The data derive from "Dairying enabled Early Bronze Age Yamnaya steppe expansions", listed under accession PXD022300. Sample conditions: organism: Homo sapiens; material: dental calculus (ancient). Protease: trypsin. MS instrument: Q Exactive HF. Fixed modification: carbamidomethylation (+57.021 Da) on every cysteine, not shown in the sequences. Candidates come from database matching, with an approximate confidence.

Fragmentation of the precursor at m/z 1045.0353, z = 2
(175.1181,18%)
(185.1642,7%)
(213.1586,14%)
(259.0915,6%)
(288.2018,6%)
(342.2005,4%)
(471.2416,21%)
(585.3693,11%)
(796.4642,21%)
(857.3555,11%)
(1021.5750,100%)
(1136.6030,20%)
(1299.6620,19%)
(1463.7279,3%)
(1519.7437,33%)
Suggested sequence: VIEEVGYYDPQPNPSIIR
Assignment confidence: 99%
Close rivals: none in contention
Mods: none; Elemental formula: C95H145N23O30; Mass error: +1.6 ppm; Explained intensity: 95%; Bonds covered: 11 of 17; Stretches of unproven order: V1-I2, G6-Y7, P10-Q11, P12-N13, P14-I16
Ion assignments:
175.1181 → y1
288.2018 → y2
585.3693 → y5
796.4642 → y7
1021.5750 → y9
1136.6030 → y10
1299.6620 → y11
1519.7437 → y13
213.1586 → b2
342.2005 → b3
471.2416 → b4
185.1642 → a2
259.0915 → internal EE